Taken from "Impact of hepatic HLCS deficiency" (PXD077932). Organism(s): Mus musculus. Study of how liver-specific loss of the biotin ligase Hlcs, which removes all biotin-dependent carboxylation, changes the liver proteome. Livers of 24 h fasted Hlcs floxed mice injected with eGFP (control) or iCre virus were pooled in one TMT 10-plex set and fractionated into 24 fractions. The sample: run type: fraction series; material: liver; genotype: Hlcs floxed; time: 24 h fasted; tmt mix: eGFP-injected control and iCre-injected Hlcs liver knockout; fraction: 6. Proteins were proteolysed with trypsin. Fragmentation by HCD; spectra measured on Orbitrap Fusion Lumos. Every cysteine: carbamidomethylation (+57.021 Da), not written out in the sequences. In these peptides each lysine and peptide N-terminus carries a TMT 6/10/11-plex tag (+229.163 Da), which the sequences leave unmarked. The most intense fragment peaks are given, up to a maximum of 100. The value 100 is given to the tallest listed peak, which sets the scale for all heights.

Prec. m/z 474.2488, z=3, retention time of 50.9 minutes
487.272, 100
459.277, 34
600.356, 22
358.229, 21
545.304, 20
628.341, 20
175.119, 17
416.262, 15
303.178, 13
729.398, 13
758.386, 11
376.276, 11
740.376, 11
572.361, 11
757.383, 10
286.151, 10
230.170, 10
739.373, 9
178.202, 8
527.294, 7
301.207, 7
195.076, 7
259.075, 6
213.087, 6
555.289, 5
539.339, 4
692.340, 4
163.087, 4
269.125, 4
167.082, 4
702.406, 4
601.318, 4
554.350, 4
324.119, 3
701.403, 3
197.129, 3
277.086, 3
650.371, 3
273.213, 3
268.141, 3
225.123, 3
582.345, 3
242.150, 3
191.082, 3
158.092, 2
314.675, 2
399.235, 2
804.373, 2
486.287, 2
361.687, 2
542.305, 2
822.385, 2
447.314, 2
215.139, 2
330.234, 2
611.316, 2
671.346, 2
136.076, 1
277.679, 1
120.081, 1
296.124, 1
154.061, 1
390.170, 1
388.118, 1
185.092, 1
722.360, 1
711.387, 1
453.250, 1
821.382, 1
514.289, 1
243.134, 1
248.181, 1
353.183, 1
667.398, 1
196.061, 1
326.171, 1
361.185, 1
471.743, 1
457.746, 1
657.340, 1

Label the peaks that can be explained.
ion	m/z
y1	175.119
y2	303.178
y3	416.262
y4	545.304
y5	692.340
y6	821.382
b1	301.207
b2	358.229
b3	487.272
b4	600.356
b5	729.398
y1-17	158.092
y2-17	286.151
y3-17	399.235
y4-18	527.294
y5-64	628.341
y6-64	757.383
b4-18	582.345
b5-18	711.387
a1	273.213
a2	330.234
a3	459.277
a4	572.361
a5	701.403
internal EI-28	215.139
internal EI-18	225.123
internal LQ	242.150
internal EI	243.134
internal EM[Oxidation]-18	259.075
internal EM[Oxidation]	277.086
internal IEM[Oxidation]	390.170
cleaved tag	230.170

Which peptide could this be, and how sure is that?
AGEIEM[Oxidation]ELQR (confidence 0.99)

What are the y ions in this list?
y1, y2, y3, y4, y5 and y6.

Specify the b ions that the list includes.
b1, b2, b3, b4 and b5.

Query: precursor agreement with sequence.
The calculated value is m/z 474.2483, and the resulting error is +1.1 ppm.

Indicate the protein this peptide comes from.
Alanine aminotransferase 2 (Gpt2, Q8BGT5), residues 72 to 81.